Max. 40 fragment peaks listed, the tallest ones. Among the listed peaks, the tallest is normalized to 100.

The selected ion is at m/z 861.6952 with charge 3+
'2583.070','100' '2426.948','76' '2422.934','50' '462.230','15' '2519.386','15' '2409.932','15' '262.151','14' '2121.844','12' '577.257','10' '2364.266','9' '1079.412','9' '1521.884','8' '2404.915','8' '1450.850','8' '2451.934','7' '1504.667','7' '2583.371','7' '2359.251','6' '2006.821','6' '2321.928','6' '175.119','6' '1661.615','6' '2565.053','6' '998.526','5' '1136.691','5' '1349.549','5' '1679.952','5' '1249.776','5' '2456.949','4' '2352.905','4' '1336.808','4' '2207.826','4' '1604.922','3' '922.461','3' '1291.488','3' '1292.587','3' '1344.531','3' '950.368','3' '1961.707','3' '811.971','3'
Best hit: none found
Neutral mass: 2582.064 Da

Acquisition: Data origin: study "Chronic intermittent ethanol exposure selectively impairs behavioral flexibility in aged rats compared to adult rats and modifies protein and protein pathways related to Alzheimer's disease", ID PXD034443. Species of origin: Rattus norvegicus. Recorded for this sample: material: hippocampus; time: young adult (8 weeks old at start); tmt mix: ethanol gavage and water gavage rats; fraction: 24. Proteolysis: trypsin. Spectra from Q Exactive HF.